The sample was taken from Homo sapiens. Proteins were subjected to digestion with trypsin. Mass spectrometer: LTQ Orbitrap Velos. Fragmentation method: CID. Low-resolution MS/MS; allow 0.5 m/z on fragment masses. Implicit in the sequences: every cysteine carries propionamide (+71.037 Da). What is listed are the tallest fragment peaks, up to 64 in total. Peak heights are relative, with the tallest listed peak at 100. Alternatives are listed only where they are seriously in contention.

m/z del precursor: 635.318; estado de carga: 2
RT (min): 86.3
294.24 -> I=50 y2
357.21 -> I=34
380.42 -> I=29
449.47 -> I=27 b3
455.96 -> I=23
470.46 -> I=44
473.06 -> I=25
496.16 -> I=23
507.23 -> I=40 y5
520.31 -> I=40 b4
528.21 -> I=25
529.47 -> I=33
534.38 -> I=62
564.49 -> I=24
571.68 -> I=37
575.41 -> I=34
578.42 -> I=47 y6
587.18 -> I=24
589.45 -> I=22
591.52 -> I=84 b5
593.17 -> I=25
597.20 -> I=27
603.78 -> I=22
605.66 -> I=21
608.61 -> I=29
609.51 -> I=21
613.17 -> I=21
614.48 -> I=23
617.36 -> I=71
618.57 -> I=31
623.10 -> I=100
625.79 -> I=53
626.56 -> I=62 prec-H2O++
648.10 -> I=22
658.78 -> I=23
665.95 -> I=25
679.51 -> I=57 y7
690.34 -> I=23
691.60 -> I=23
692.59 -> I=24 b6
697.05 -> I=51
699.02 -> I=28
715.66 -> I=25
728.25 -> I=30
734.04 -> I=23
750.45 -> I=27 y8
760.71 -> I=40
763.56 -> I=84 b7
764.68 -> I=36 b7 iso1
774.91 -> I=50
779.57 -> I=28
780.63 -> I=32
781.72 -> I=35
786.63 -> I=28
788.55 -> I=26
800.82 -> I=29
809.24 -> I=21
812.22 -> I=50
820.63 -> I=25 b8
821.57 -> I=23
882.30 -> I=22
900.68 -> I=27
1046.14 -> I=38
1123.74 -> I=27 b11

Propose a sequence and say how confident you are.
YVWAATAGGVFQ, 0.99

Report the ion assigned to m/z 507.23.
m/z 507.23 is due to y5, that is, the last 5 residues (GGVFQ), charge 1+.

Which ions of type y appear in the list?
y2, y5, y6, y7 and y8.

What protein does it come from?
Profilin-2 (PFN2, P35080), residues 30 to 41.

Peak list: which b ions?
b3, b4, b5, b6, b7, b8 and b11.